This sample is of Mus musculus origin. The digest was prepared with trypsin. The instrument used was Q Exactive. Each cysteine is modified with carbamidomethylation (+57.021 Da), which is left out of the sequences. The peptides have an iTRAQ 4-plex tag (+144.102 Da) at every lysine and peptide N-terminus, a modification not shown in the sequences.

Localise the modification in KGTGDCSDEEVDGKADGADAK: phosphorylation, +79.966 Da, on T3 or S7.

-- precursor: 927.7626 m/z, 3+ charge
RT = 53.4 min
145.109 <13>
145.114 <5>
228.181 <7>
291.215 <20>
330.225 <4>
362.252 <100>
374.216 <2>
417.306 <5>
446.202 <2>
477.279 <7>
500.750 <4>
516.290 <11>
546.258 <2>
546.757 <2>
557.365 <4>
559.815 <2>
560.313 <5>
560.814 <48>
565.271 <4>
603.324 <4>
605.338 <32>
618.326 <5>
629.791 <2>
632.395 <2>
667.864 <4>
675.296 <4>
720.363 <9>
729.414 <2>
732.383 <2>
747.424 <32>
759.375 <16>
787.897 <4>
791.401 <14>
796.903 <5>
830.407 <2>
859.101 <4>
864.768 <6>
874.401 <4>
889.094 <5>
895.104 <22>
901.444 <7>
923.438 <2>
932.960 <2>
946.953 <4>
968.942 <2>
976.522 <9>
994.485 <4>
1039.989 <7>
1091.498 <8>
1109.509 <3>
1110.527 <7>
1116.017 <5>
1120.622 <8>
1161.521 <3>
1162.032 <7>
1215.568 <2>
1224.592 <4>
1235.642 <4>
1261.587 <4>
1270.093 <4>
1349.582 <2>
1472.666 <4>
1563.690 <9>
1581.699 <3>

It is on S7, making the peptide KGTGDCS[+79.9663]DEEVDGKADGADAK. Modification at S7 explains b_5^2 at 374.216, b_4 at 632.395 and b_5 at 747.424; modification at T3 does not.

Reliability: 0.99
Explained peaks: 145.109 is tag ion | 291.215 is y_1 | 330.225 is int(GK) | 362.252 is y_2 | 374.216 is b_5^2 | 417.306 is b_1 | 477.279 is y_3 | 516.290 is int(DGKA) | 546.258 is b_8-H3PO4^2 | 546.757 is b_8-H3PO4^2 isotope | 557.365 is b_3-H2O | 560.814 is y_9^2 | 605.338 is y_5 | 618.326 is y_10^2 | 632.395 is b_4 | 667.864 is y_11^2 | 675.296 is b_10-H3PO4^2 | 720.363 is y_6 | 729.414 is b_5-H2O | 732.383 is y_12^2 | 747.424 is b_5 | 787.897 is y_13-H2O^2 | 791.401 is y_7 | 796.903 is y_13^2 | 895.104 is p-H3PO4^3 | 946.953 is b_14-H3PO4^2 | 968.942 is y_16-H3PO4^2 | 1039.989 is b_16-H3PO4^2 | 1091.498 is b_8-H3PO4 | 1120.622 is y_9 | 1161.521 is b_19-H3PO4^2 | 1162.032 is b_19-H3PO4^2 isotope | 1235.642 is y_10 | 1349.582 is b_10-H3PO4 | 1563.690 is b_12-H3PO4